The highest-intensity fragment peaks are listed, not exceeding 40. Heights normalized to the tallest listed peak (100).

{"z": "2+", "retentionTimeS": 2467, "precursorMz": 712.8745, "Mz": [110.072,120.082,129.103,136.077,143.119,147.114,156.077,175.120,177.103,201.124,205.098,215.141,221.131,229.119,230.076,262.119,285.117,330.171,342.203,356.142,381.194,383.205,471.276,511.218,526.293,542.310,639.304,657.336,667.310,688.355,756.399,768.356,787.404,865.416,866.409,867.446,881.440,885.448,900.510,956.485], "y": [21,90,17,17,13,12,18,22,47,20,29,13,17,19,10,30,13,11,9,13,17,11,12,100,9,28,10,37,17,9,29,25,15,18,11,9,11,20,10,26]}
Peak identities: 511.218 -> y(4), 768.356 -> y(7), 110.072 -> immonium H, 201.124 -> a(2), 229.119 -> b(2), 156.077 -> y(1), 667.310 -> y(6), 285.117 -> y(2), 881.440 -> y(8), 526.293 -> b(5)-H2O, 342.203 -> b(3)
Candidate sequences: {"LDITTLTGVPEEH": 0.99}
PTMs: none
Formula: C62H101N15O23
Intensity explained: 30%
Backbone bonds with an ion: 8 of 12
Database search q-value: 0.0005
Protein match: NADH dehydrogenase [ubiquinone] iron-sulfur protein 4, mitochondrial (NDUFS4, O43181)
Location: 59-71
Taxon: Homo sapiens
Neutral mass: 1423.734 Da
Cleavage: one end was not made by the enzyme
Residues the ladder does not order: L1-D2, G8-V9, P10-E11

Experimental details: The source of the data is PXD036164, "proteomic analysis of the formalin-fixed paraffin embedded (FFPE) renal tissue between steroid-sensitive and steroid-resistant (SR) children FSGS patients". The sample originates from Homo sapiens. Recorded for this sample: material: kidney biopsy, formalin-fixed paraffin-embedded; clinical group: focal segmental glomerulosclerosis (children). Proteins were digested with trypsin. MS2 spectra: HCD, acquired on Q Exactive HF.